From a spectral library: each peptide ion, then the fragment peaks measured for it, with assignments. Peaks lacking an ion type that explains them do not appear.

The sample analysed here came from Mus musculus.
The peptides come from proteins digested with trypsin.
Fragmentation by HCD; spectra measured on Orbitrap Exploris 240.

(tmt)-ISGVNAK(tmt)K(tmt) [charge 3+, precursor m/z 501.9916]
230.166:1.00 [intact tag] 581.363:0.63 [y7++] 376.270:0.22 [y1] 343.249:0.21 [b1] 315.254:0.20 [a1] 700.407:0.12 [b5]
487.300:0.12 [b3] 537.847:0.12 [y6++] 586.368:0.11 [b4] 459.804:0.11 [y4++] 771.444:0.10 [b6] 918.602:0.10 [y4]
564.852:0.08 [b7++] 558.372:0.08 [a4] 430.279:0.08 [b2] 402.783:0.07 [y3++] 1161.716:0.07 [y7] 733.522:0.05 [y2]
743.451:0.05 [a6] 804.557:0.05 [y3] 509.337:0.05 [y5++]
Confidence: high

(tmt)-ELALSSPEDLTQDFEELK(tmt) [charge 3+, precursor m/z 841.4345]
830.467:1.00 [b6] 543.325:0.86 [b3] 342.124:0.85 [internal-PED] 376.270:0.80 [y1] 656.407:0.73 [b4] 743.437:0.71 [b5]
489.352:0.69 [y2] 1171.582:0.67 [b9] 618.392:0.61 [y3] 812.458:0.60 [b6-H2O] 747.432:0.53 [y4] 894.498:0.46 [y5]
1009.525:0.39 [y6] 725.427:0.31 [b5-H2O] 230.166:0.30 [intact tag] 472.290:0.30 [b2] 359.208:0.26 [b1] 1056.559:0.21 [b8]
120.079:0.21 [immonium F] 729.421:0.20 [y4-H2O] 1137.579:0.16 [y7] 802.473:0.15 [a6] 1284.671:0.13 [b10] 429.154:0.12 [internal-SPED]
600.380:0.12 [y3-H2O] 515.330:0.12 [a3] 227.099:0.11 [internal-PE] 1238.623:0.11 [y8] 345.135:0.10 [internal-TQD] 444.296:0.10 [a2]
201.120:0.10 [internal-LS] 560.290:0.09 [y7-H2O++] 628.414:0.09 [a4] 244.089:0.09 [internal-QD] 199.104:0.08 [internal-PE-CO] 1120.564:0.08 [y7-NH3]
324.114:0.07 [internal-PED-H2O] 230.110:0.07 [internal-TQ] 455.205:0.07 [internal-PEDL] 1153.581:0.06 [b9-H2O] 715.443:0.06 [a5]
Confidence: high

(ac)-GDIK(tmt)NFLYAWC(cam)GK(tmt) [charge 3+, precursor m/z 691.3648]
593.318:1.00 [y3] 799.437:0.83 [b5] 433.290:0.77 [y2] 120.079:0.63 [immonium F] 946.503:0.59 [b6] 159.089:0.55 [immonium W]
685.396:0.48 [b4] 473.756:0.47 [b6++] 230.166:0.42 [intact tag] 779.393:0.42 [y4] 136.074:0.41 [immonium Y] 1059.583:0.39 [b7]
850.429:0.28 [y5] 918.508:0.25 [a6] 376.270:0.22 [y1] 472.300:0.22 [internal-K(tmt)N] 300.151:0.18 [a3] 1013.488:0.17 [y6]
328.144:0.15 [b3] 343.202:0.14 [b4++] 771.443:0.10 [a5] 1222.647:0.10 [b8] 400.222:0.09 [b5++] 619.368:0.08 [internal-K(tmt)NF]
471.342:0.06 [internal-IK(tmt)] 444.305:0.06 [internal-K(tmt)N-CO] 657.401:0.06 [a4] 585.381:0.05 [internal-IK(tmt)N] 1194.654:0.05 [a8] 133.041:0.05 [immonium C(cam)]
258.119:0.04 [internal-AW] 215.062:0.04 [b2] 732.450:0.04 [internal-IK(tmt)NF] 297.163:0.03 [y3++] 230.126:0.03 [internal-AW-CO] 381.690:0.03 [y4-NH3++]
235.104:0.03 [internal-YA] 207.109:0.03 [internal-YA-CO]
Confidence: high

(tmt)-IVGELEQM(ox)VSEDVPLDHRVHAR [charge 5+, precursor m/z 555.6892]
628.377:1.00 [b4] 388.219:0.87 [y6++] 550.798:0.55 [y9++] 741.458:0.29 [b5] 110.070:0.26 [immonium H] 600.332:0.22 [y10++]
230.166:0.21 [intact tag] 499.336:0.20 [b3] 175.116:0.20 [y1] 870.499:0.19 [b6] 343.249:0.18 [b1] 600.383:0.18 [a4]
765.879:0.16 [y13++] 442.316:0.14 [b2] 332.104:0.13 [internal-SED] 542.287:0.13 [y9-NH3++] 657.844:0.11 [y11++] 367.535:0.10 [y9+++]
502.273:0.10 [y8++] 379.706:0.09 [y6-NH3++] 315.254:0.09 [a1] 722.362:0.09 [y12++] 445.733:0.09 [y7++] 541.795:0.08 [y9-H2O++]
998.555:0.07 [b7] 240.094:0.07 [internal-EQ-H2O] 713.463:0.06 [a5] 217.078:0.06 [internal-SE] 1083.561:0.06 [y9-NH3] 482.276:0.06 [y4]
756.876:0.05 [y13-H2O++] 758.401:0.05 [y6-NH3] 326.166:0.05 [internal-PLD] 187.105:0.05 [internal-VS] 873.430:0.05 [y7-NH3] 775.431:0.04 [y6]
383.208:0.04 [y3] 187.068:0.04 [internal-GE] 189.084:0.04 [internal-SE-CO] 243.130:0.04 [internal-EL] 258.104:0.03 [internal-EQ] 842.505:0.03 [a6]
Confidence: high